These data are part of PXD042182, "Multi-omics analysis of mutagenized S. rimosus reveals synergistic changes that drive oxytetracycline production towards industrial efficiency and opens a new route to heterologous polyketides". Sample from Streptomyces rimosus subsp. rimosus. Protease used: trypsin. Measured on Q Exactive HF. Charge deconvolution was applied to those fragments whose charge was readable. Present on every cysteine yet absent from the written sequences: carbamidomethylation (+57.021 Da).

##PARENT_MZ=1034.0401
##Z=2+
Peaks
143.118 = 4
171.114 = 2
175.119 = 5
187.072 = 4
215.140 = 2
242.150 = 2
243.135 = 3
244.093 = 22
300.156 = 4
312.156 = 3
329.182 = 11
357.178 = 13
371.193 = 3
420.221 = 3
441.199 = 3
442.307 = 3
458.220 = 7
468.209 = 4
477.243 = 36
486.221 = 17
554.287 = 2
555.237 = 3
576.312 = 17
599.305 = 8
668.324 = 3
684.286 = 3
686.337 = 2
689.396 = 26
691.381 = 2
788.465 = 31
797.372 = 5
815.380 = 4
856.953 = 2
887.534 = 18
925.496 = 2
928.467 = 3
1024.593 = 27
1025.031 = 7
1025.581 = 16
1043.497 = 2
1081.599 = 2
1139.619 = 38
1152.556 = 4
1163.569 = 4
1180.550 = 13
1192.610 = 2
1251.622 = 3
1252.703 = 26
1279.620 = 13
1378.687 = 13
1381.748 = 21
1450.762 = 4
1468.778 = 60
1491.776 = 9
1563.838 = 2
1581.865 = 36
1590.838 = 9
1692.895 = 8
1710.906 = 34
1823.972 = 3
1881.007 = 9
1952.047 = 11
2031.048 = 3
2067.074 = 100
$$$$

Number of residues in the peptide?
Its length is 20 residues.

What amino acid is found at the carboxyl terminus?
Arginine, R.

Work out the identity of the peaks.
y1 175.119
y4 420.221
y5 477.243
y6 576.312
y7 689.396
y8 788.465
y9 887.534
y10 1024.593
y11 1139.619
y12 1252.703
y13 1381.748
y13²⁺ 691.381
y14 1468.778
y15 1581.865
y16 1710.906
y18 1881.007
y19 1952.047
b2 187.072
b3 244.093
b4 357.178
b5 486.221
b6 599.305
b7 686.337
b8 815.380
b9 928.467
b10 1043.497
b11 1180.550
b12 1279.620
b13 1378.687
b14 1491.776
b15 1590.838
y14-H2O 1450.762
y16-H2O 1692.895
b5-H2O 468.209
b7-H2O 668.324
b8-H2O 797.372
a4 329.182
a11 1152.556
a12 1251.622
precursor-H2O²⁺ 1025.031
precursor 2067.074
internal GI-CO 143.118
internal GI 171.114
internal IE-CO 215.140
internal AGI 242.150
internal IE 243.135
internal GIE 300.156
internal AGIE 371.193

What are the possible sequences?
DAGIELSEIDHVVLVGGSTR (99%)

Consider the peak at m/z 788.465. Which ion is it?
Ion: y8. m/z: 788.465. Corresponds to the last 8 residues (VLVGGSTR), charge 1+.